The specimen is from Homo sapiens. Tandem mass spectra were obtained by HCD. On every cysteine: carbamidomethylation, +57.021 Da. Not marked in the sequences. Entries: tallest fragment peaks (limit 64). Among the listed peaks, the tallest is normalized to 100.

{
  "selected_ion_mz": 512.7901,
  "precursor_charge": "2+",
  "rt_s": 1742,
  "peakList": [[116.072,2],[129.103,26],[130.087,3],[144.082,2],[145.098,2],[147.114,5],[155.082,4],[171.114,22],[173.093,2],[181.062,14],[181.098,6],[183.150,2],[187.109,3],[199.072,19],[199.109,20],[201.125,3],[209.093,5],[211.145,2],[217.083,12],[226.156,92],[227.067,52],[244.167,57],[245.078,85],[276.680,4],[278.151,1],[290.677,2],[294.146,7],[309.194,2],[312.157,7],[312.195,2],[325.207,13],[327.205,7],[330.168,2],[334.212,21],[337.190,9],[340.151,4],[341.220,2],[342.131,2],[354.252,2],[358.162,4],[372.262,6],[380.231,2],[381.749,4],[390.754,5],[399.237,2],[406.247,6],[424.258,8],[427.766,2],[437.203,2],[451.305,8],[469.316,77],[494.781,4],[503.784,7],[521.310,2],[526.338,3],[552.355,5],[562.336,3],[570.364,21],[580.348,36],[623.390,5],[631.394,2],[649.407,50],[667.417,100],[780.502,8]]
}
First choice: EDLPTPKPK
Confidence in the match: confident
Lower-ranked matches: none
PTMs: none; Elemental formula: C46H77N11O15; Calculated mass: 1023.5601 Da; Bond coverage: 7 of 8; Protein match: Ciliary microtubule inner protein 1 (CIMIP1, Q9H1P6); Location: 56-64; Taxon: Homo sapiens; Order taken from the database: E1-D2
Marked peaks: y1 = 147.114, y2 = 244.167, y3 = 372.262, y4 = 469.316, y5 = 570.364, y6 = 667.417, y6²⁺ = 334.212, y7 = 780.502, y7²⁺ = 390.754, b2 = 245.078, b3 = 358.162, y1-H2O = 129.103, y1-NH3 = 130.087, y2-H2O = 226.156, y3-H2O = 354.252, y4-H2O = 451.305, y5-H2O = 552.355, y5-H2O²⁺ = 276.680, y6-H2O = 649.407, y6-H2O²⁺ = 325.207, y7-H2O²⁺ = 381.749, b2-H2O = 227.067, b3-H2O = 340.151, b4-H2O = 437.203, a2 = 217.083, a3 = 330.168, prec-H2O²⁺ = 503.784, int(PT-CO) = 171.114, int(PT-H2O) = 181.098, int(LP-CO) = 183.150, int(PT) = 199.109, int(LP) = 211.145, int(TPK-H2O) = 309.194, int(LPT) = 312.195, int(TPK) = 327.205, int(PTPK) = 424.258, int(PTPKP) = 521.310